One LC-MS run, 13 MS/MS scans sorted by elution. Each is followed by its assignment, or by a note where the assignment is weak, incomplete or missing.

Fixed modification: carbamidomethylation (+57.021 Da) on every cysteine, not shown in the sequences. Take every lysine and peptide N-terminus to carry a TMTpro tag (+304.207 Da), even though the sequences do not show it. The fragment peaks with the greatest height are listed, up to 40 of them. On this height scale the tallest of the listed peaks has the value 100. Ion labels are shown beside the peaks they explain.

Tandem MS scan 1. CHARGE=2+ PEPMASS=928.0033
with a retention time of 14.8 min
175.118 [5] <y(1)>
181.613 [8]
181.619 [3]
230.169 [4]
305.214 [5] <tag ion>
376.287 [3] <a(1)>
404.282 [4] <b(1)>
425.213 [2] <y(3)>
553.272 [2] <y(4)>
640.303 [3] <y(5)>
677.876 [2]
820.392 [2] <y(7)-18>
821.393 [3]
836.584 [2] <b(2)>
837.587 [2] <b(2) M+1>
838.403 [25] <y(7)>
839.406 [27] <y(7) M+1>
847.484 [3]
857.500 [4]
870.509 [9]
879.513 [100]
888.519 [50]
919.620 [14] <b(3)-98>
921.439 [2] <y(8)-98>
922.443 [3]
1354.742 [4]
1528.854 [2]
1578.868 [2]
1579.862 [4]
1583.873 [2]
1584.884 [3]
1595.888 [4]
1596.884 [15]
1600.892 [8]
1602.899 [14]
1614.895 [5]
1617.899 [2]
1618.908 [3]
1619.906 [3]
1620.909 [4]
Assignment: VKT[+79.9663]PTSQSYR [0.99]
Formula: C66[13C]14H134N17[15N]4O26P | Calculated mass: 1853.9898 Da | Error: +1.2 ppm

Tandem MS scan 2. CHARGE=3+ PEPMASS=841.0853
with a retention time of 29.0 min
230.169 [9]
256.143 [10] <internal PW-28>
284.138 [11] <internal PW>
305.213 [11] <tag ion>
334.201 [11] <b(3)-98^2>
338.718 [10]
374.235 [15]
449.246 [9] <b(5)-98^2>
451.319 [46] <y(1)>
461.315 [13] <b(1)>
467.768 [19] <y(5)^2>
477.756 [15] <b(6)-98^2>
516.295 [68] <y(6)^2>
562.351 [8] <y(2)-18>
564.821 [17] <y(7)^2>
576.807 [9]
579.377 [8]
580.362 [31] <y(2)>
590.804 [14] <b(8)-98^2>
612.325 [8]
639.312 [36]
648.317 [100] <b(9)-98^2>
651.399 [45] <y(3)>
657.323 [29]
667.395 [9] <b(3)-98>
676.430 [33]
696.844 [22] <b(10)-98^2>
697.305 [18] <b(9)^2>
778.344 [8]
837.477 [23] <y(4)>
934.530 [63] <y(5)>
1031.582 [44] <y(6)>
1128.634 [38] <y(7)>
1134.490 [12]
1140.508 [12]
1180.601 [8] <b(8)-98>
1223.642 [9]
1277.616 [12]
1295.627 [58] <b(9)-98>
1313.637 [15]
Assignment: RHS[+79.9663]TEGPEDPPPWAEK [0.98]
Formula: C96[13C]14H168N25[15N]4O36P | Calculated mass: 2520.2295 Da | Error: +1.8 ppm

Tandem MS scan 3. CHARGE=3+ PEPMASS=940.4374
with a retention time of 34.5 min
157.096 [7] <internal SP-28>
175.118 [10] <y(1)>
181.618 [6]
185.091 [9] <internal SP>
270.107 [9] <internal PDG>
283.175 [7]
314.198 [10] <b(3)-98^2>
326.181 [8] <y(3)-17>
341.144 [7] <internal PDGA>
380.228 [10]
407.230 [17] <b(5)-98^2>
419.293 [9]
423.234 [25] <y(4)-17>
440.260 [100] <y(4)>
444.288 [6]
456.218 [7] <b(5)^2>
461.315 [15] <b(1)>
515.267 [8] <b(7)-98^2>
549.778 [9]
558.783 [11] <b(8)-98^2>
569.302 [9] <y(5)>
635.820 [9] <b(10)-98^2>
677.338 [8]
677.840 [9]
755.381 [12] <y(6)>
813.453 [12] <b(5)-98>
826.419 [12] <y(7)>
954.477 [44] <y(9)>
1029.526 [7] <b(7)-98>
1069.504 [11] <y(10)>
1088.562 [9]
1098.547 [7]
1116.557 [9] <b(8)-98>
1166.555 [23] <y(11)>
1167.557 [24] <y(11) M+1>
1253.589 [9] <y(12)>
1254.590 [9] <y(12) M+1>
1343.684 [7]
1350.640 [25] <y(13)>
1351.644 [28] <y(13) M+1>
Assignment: RPS[+79.9663]ADSESPGTPSPDGAAWEPPAR [0.99]
Formula: C111[13C]7H181N32[15N]2O44P | Calculated mass: 2818.2884 Da | Error: +0.7 ppm

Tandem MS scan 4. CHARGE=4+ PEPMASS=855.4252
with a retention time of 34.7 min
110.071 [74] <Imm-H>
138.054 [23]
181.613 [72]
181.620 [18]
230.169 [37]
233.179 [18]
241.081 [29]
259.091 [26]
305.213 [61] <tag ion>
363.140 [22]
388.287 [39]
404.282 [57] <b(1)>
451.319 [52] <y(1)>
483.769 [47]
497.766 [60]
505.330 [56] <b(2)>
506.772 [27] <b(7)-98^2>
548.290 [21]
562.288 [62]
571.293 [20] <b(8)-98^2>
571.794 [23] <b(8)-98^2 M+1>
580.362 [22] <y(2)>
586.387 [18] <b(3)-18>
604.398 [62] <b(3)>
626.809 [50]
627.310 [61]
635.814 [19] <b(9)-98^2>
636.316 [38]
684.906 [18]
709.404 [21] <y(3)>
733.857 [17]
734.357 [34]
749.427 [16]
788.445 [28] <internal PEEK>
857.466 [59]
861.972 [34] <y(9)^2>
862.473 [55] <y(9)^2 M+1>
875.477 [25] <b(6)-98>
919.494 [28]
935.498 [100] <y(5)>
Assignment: VTVSS[+79.9663]DHEEVDNPEEKPEEEK [0.60]; or VTVS[+79.9663]SDHEEVDNPEEKPEEEK [0.35]
Same sequence; the site is what is uncertain.

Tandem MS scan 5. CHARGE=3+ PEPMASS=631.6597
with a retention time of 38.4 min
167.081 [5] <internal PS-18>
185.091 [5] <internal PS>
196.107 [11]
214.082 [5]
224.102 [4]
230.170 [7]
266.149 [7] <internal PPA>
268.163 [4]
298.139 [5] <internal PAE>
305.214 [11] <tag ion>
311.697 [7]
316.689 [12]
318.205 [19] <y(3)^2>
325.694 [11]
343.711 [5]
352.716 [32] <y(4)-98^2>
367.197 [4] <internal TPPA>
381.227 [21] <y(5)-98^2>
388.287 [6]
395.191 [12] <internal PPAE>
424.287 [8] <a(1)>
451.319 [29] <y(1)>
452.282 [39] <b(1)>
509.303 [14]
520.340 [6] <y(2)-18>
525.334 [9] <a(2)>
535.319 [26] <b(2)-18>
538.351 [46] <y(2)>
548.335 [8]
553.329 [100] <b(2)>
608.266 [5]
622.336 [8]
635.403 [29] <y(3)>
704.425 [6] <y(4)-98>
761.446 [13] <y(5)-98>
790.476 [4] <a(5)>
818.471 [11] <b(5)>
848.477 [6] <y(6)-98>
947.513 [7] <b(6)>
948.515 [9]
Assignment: FTPPAESGS[+79.9663]PSK [0.99]
Formula: C69[13C]14H132N15[15N]4O28P | Calculated mass: 1891.9578 Da | Error: -0.3 ppm

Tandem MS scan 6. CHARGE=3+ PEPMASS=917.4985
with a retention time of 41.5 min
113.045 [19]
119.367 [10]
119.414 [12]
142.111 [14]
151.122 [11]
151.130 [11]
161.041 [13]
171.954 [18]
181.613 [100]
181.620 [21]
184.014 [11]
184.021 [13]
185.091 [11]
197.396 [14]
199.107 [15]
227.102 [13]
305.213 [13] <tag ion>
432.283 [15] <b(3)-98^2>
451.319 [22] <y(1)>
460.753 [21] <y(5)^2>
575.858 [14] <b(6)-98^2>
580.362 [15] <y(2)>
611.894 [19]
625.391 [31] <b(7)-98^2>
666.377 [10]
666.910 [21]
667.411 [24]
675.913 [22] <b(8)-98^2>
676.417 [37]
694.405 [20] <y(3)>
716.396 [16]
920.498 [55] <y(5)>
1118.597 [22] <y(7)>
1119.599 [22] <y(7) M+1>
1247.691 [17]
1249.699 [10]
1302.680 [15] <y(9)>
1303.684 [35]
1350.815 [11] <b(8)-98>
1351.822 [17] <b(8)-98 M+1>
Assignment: KGS[+79.9663]LSSVTPSPTPENEK [0.70]; or KGSLSS[+79.9663]VTPSPTPENEK [0.15]; or KGSLS[+79.9663]SVTPSPTPENEK [0.10]
Same sequence; the site is what is uncertain.

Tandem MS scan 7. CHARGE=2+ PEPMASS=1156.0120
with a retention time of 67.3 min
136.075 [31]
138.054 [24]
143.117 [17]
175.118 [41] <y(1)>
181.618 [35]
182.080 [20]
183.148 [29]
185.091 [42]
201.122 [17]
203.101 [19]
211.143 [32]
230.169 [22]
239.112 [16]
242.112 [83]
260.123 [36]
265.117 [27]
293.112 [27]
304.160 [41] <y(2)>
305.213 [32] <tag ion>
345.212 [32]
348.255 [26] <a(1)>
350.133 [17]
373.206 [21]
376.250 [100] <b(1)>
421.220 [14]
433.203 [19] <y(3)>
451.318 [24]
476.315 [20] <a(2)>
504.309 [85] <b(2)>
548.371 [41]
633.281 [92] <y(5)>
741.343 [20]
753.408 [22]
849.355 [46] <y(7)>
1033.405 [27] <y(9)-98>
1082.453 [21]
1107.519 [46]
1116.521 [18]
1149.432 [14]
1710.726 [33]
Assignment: AQPFGFIDS[+79.9663]DTDAEEER [0.99]
Formula: C90[13C]7H145N22[15N]2O39P | Calculated mass: 2310.0014 Da | Error: +3.5 ppm

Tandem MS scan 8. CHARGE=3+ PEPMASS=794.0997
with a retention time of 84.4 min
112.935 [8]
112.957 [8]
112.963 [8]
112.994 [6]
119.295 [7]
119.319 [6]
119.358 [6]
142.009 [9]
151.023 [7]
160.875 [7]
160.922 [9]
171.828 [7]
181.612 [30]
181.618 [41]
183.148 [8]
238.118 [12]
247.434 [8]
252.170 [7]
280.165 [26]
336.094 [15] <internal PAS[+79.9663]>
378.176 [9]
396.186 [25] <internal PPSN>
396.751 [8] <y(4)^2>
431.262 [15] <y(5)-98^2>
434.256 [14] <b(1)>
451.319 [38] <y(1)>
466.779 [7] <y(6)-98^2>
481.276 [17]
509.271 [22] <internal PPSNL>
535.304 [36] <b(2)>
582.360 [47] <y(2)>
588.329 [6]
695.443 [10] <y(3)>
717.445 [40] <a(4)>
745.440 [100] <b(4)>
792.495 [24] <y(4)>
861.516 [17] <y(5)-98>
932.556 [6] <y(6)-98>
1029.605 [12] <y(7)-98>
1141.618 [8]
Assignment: ETPLPPSNLPAS[+79.9663]PLMK [0.99]
Formula: C92[13C]14H177N20[15N]4O32PS | Calculated mass: 2379.2770 Da | Error: +0.1 ppm

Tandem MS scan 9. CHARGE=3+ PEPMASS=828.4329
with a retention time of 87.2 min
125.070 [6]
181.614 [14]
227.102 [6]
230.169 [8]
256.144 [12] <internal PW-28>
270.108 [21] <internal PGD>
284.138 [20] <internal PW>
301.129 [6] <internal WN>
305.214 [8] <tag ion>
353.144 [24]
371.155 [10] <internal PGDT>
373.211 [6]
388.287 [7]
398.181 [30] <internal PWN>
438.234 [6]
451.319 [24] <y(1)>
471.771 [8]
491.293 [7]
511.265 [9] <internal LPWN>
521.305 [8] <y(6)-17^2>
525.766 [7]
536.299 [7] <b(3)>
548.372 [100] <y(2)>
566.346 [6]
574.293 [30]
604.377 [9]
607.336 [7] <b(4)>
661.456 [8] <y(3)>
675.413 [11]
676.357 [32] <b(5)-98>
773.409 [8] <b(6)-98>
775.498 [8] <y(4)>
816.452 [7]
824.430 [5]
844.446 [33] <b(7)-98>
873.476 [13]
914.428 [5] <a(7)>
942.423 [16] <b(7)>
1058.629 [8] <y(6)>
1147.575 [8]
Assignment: SGSAS[+79.9663]PAPGDTLPWNLPK [0.99]
Formula: C96[13C]14H174N23[15N]4O35P | Calculated mass: 2482.2754 Da | Error: +0.6 ppm

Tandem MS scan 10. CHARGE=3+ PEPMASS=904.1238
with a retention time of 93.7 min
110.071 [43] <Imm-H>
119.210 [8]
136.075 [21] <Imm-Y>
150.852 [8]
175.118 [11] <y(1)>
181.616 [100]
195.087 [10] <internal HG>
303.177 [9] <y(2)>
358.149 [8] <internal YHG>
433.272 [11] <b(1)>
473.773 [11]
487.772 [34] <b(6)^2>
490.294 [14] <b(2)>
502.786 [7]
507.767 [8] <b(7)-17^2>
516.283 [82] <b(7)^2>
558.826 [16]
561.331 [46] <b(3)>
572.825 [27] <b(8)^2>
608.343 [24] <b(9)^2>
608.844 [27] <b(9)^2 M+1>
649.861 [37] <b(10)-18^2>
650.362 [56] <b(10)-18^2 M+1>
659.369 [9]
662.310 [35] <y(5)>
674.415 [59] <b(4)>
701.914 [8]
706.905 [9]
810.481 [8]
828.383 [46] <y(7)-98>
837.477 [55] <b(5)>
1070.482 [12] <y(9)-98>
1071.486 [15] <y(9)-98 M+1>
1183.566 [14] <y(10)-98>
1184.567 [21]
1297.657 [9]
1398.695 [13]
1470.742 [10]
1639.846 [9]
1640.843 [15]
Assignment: QGAIYHGLATLLNQPS[+79.9663]PMMQR [0.99]
Formula: C109[13C]7H190N31[15N]2O35PS2 | Calculated mass: 2709.3457 Da | Error: +1.4 ppm

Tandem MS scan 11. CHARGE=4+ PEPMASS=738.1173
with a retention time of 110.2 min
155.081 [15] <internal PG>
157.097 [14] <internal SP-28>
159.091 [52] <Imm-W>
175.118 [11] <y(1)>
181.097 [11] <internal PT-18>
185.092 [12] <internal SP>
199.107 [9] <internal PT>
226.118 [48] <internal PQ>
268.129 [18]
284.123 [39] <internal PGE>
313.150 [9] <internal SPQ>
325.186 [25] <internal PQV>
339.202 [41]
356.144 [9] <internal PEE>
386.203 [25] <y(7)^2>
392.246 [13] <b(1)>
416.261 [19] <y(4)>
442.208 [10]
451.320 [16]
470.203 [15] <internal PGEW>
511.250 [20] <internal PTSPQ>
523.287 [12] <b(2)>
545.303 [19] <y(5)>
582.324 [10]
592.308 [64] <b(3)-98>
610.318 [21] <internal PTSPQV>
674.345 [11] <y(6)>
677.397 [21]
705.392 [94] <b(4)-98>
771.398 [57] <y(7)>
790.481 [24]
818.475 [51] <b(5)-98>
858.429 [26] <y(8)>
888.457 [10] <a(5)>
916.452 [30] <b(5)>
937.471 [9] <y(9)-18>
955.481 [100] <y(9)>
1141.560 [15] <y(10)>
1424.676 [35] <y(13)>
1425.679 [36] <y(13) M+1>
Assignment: SMS[+79.9663]LIPTSPQVPGEWPSPEELGAR [0.99]
Formula: C121[13C]7H203N30[15N]2O43PS | Calculated mass: 2948.4316 Da | Error: +2.9 ppm

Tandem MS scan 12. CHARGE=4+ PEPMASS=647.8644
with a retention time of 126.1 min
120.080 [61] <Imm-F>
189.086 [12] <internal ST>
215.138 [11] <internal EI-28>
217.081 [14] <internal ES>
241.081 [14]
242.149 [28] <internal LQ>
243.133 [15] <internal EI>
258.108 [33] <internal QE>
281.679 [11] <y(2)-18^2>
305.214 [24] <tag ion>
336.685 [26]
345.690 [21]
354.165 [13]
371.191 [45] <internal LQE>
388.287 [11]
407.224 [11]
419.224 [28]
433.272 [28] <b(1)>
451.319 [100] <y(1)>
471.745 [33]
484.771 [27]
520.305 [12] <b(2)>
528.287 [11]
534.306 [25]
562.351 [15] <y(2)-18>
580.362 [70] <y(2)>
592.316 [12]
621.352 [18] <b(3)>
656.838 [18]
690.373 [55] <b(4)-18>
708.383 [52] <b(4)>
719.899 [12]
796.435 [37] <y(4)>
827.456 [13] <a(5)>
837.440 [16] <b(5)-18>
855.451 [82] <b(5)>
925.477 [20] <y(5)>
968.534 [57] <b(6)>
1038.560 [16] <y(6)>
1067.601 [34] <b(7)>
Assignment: QSTSFLVLQEILESEEK [0.99]
Formula: C103[13C]14H192N22[15N]4O38 | Calculated mass: 2587.4242 Da | Error: +1.7 ppm

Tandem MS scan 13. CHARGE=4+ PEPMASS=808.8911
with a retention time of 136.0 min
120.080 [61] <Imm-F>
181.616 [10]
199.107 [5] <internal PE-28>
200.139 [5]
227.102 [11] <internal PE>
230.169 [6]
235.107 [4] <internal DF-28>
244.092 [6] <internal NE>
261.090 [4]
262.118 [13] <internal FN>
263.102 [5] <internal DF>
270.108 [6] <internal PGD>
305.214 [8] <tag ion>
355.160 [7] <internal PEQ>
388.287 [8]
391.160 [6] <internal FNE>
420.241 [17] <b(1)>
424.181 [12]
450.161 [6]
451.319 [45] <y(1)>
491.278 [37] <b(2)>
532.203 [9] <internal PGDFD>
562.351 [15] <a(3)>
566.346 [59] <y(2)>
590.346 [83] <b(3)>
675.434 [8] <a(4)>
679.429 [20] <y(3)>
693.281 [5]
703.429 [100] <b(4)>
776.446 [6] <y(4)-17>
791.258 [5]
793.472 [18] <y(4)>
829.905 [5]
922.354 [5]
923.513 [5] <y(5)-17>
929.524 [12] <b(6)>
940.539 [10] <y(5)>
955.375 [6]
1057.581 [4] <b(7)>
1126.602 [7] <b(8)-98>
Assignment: DAVLPEQS[+79.9663]PGDFDFNEFFNLDK [0.99]
Formula: C132[13C]14H213N28[15N]4O48P | Calculated mass: 3231.5299 Da | Error: +1.7 ppm

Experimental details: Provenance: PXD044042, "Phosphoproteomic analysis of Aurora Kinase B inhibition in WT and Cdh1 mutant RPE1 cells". Sampled organism(s): Homo sapiens. Recorded for this sample: strain: RPE1; material: cells; tmt mix: wild type and Cdh1 mutant, barasertib and untreated. The proteins were cleaved with trypsin. How were the spectra acquired? On Orbitrap Eclipse, using HCD.